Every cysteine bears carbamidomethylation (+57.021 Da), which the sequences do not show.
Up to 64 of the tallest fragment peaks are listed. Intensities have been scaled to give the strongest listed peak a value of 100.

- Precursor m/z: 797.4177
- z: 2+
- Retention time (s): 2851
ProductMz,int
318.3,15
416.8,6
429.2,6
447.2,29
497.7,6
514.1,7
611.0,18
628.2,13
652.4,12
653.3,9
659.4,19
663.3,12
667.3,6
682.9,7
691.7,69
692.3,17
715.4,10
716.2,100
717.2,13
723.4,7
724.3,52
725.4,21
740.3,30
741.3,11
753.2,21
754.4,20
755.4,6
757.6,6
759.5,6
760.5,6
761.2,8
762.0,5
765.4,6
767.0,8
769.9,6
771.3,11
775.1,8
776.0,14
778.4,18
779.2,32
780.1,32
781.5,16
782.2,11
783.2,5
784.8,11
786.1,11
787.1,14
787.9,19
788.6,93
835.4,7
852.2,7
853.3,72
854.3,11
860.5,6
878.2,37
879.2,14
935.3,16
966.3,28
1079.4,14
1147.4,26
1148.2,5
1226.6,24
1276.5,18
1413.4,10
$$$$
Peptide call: NPGVFLIHGPDEHR[Label:13C(6)] (0.99)
Modified residues: a heavy SILAC label on R14 | Chemical formula: C65[13C]6H106N22O20 | Theoretical neutral mass: 1592.8155 Da | Precursor error: +3.4 ppm | Share of listed intensity explained: 67% | Bond coverage: 12 of 13 | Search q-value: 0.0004 | Order taken from the database: P10-D11
Explained peaks:
y2 318.3
y3 447.2
y5 659.4
y6 716.2
y7 853.3
y8 966.3
y9 1079.4
y10 1226.6
y11^2 663.3
y12^2 691.7
y13^2 740.3
b6 628.2
b8 878.2
b9 935.3
b11 1147.4
b12 1276.5
b13 1413.4
y3-H2O 429.2
y7-H2O 835.4
y12-H2O^2 682.9
b6-NH3 611.0
b7-H2O 723.4
b7-NH3 724.3
b8-H2O 860.5
precursor-H2O^2 788.6
y6 M+1 717.2
b7-NH3 M+1 725.4
y7 M+1 854.3
b8 M+1 879.2
b11 M+1 1148.2

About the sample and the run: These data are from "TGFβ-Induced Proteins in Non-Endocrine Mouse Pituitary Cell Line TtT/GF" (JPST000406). Origin (species): Mus musculus. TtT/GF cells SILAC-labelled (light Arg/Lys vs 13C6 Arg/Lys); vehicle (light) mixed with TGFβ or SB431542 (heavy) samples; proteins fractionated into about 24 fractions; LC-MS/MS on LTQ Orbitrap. The sample: strain: TtT/GF; material: cultured cells; silac mix: vehicle (light) and SB431542 TGFβ receptor I inhibitor (heavy); fraction: fraction 13. The protease used was trypsin. Mass spectrometer used: LTQ Orbitrap. Fragments were measured at unit resolution, so match them within 0.5 m/z.